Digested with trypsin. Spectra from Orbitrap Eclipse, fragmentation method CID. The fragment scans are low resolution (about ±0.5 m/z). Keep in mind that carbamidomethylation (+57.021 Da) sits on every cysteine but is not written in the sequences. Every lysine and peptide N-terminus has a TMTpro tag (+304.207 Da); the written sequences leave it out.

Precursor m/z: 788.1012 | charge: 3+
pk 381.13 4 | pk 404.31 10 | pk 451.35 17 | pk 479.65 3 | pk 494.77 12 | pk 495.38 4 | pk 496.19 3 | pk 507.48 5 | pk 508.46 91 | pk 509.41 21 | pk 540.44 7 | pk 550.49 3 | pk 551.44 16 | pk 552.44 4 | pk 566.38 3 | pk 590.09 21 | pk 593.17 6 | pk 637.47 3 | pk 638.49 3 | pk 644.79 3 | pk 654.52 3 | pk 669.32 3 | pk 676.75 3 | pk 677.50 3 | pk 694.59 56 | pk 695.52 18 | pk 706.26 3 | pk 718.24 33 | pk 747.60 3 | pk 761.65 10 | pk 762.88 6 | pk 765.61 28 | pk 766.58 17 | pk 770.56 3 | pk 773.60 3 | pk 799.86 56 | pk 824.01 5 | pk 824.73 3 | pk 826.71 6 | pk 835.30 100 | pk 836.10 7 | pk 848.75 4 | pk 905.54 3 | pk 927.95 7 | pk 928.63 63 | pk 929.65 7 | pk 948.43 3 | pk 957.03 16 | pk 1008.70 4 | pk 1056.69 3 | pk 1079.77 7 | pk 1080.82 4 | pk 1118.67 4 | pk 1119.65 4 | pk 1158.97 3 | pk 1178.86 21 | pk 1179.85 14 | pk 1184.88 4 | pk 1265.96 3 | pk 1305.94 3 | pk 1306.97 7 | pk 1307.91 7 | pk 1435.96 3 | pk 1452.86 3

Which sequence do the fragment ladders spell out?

The neutral mass of the precursor (m/z 788.1012, 3+) is 2361.282 Da.

The y-ion series, read from the C-terminus, with a start of 19.018 (water plus a proton):
y1 451.35: +432.33 = K(+304.21)
y2 508.46: +57.11 = G
y3 694.59: +186.13 = W
y4 765.61: +71.02 = A
y5 928.63: +163.02 = Y
y6 1056.69: +128.06 = Q
y7 1184.88: +128.19 = Q
Delta (MH+ - last y): 1177.41 = a gap (residues unknown)

b series, read from the N-terminus, starting from a proton (1.007):
b1 404.31: +403.30 = V with the terminal +304.21
b2 551.44: +147.13 = F
b4 761.65: +210.21 = maybe L/I + P; order not shown
b5 848.75: +87.10 = S
b6 1008.70: +159.95 = C(+57.02)
b7 1079.77: +71.07 = A
b8 1178.86: +99.09 = V
b9 1306.97: +128.11 = Q

These steps get as far as VF{210.21}SCAVQQYAWGK, leaving the gaps open.

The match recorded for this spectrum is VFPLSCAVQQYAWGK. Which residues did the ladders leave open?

210.21: PL, 210.137 by calculation
Its calculated mass is 2361.280 Da, and the precursor gives 2361.282.

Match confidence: 99%
Peak assignments:
404.31 → b1
451.35 → y1
508.46 → y2
509.41 → y2 iso1
540.44 → b7^2
551.44 → b2
552.44 → b2 iso1
590.09 → b8^2
593.17 → y7^2
677.50 → y3-17
694.59 → y3
695.52 → y3 iso1
718.24 → b10^2
747.60 → y4-18
761.65 → b4
765.61 → y4
766.58 → y4 iso1
799.86 → b11^2
835.30 → b12^2
848.75 → b5
928.63 → y5
929.65 → y5 iso1
1008.70 → b6
1056.69 → y6
1079.77 → b7
1080.82 → b7 iso1
1178.86 → b8
1179.85 → b8 iso1
1184.88 → y7
1306.97 → b9